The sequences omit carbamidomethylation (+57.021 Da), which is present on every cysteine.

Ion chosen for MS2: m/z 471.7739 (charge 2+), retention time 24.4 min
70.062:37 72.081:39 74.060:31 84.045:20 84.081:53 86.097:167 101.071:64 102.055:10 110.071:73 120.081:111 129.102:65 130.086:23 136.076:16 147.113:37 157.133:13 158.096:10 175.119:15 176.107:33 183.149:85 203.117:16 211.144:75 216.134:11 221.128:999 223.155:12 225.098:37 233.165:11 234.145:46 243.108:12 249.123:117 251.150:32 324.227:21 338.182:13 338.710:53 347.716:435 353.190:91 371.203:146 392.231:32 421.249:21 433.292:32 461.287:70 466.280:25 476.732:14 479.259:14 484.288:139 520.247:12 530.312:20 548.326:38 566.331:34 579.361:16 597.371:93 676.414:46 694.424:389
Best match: TFPLIHSK [0.99]
Modifications: none; Molecular formula: C45H71N11O11; Calculated mass: 941.5335 Da; Precursor mass error: -0.2 ppm; Intensity explained: 88%; Cleavages seen: 7 of 7; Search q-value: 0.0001; Neutral mass: 941.533 Da; Residues the ladder does not order: none
Labelled peaks: a1 at 74.06 | imm K-NH3 at 84.08 | imm L/I at 86.10 | imm H at 110.07 | imm F at 120.08 | y1-H2O at 129.10 | y1-NH3 at 130.09 | y1 at 147.11 | internal PL-CO at 183.15 | internal PL at 211.14 | y2-H2O at 216.13 | a2 at 221.13 | internal IH-CO at 223.16 | internal HS at 225.10 | y2 at 234.15 | b2 at 249.12 | internal IH at 251.15 | internal PLI at 324.23 | internal IHS at 338.18 | y6-H2O²⁺ at 338.71 | y6²⁺ at 347.72 | y3-H2O at 353.19 | y3 at 371.20 | y7²⁺ at 421.25 | internal PLIH at 461.29 | y4-H2O at 466.28 | y4 at 484.29 | y5-H2O at 579.36 | y5 at 597.37 | y6-H2O at 676.41 | y6 at 694.42

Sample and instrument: The origin of the sample is Sordaria macrospora. Recorded for this sample: strain: R19027 (wild type); genotype: wild type; genome: PRJNA391581; material: mycelium; time: 7 days; medium: BMM liquid medium; method: trypsin digestion, pH 8. Protease: trypsin.